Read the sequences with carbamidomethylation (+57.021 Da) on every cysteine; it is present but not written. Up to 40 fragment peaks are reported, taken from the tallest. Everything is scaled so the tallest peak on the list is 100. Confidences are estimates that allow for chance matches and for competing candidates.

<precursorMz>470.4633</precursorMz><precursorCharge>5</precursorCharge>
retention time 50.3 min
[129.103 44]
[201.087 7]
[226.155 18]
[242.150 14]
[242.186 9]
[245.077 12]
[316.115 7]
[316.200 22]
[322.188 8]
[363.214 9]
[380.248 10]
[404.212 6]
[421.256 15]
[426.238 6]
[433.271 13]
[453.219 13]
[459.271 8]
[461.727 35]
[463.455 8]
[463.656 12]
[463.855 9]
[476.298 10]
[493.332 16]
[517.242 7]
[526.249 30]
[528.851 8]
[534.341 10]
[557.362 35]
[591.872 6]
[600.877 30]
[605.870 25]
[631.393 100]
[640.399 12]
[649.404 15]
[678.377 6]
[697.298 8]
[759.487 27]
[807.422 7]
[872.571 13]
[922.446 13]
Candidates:
- KPHLMAEDEPSGALLKPLVFR (confidence 0.99)
Chemical formula: C107H174N28O29S
Calculated mass: 2347.2722 Da
Mass error: +3.4 ppm
Share of listed intensity explained: 82%
Backbone bonds with an ion: 17 of 20
Protein match: Probable tubulin polyglutamylase TTLL2 (TTLL2, Q9BWV7)
Location: 70-90
Observed mass: 2347.280 Da
Residues the ladder does not order: K1-P2, M5-A6, F20-R21
Peak assignments: y5 (631.393); b8(2+) (461.727); y10(2+) (557.362); y11(2+) (600.877); b9(2+) (526.249); y6 (759.487); y5(2+) (316.200); b2 (226.155); y8(2+) (493.332); y3 (421.256); y12(2+) (649.404); internal GAL (242.150); b8 (922.446); y7 (872.571); y12(3+) (433.271); internal ED (245.077); y12-H2O(2+) (640.399); y4 (534.341); b4 (476.298); y6(2+) (380.248); internal LK (242.186); b3 (363.214); y9(2+) (528.851); b4-NH3 (459.271); y2 (322.188); internal AED (316.115); b9-H2O(2+) (517.242); internal AE (201.087); b7 (807.422); b6 (678.377); internal PSGAL (426.238); b7(2+) (404.212); y11-H2O(2+) (591.872)

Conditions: Taxon: Homo sapiens. The protease here was trypsin. The fragmentation method was HCD.